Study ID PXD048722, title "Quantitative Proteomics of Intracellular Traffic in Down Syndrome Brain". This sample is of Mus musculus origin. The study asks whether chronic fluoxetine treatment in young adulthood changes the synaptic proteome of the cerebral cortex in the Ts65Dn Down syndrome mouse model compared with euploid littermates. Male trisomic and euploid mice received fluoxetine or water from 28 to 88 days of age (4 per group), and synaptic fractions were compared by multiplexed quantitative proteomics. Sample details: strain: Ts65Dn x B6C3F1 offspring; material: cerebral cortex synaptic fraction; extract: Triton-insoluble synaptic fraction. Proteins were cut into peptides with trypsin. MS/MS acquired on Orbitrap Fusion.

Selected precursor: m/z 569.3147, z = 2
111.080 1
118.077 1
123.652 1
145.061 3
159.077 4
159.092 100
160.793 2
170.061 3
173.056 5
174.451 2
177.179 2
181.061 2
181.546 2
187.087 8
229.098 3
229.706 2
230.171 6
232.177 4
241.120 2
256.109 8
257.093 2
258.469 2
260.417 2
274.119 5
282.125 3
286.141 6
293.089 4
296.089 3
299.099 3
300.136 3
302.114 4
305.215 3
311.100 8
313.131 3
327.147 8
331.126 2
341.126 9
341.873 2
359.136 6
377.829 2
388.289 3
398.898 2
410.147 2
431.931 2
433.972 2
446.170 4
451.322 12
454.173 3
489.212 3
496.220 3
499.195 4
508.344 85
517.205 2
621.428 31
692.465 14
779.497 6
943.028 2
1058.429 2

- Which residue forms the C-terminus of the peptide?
  Lysine, symbol K.

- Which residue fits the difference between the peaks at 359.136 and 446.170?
  The peaks are 87.034 apart, matching serine (S) with residue mass 87.032.

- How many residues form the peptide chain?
  Length: 8 residues.

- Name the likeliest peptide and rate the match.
  GDWSALGK[+304.2071]
Certainty: 99%
Competing matches: none in contention

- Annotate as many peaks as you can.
  a2 (145.061) | int(SA) (159.077) | imm(W) (159.092) | b2 (173.056) | int(WS-H2O) (256.109) | int(WS) (274.119) | int(DW) (302.114) | whole tag (305.215) | b3-H2O (341.126) | b3 (359.136) | b4 (446.170) | y1 (451.322) | a5 (489.212) | b5-H2O (499.195) | y2 (508.344) | b5 (517.205) | y3 (621.428) | y4 (692.465) | y5 (779.497)

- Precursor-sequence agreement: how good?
  The deviation from the calculated m/z of 569.3148 is -0.2 ppm.

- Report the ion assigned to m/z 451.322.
  The ion y1 accounts for m/z 451.322: the last residue (K), charge 1+.

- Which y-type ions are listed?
  y1, y2, y3, y4 and y5.

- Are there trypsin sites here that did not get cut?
  Missed sites: 0.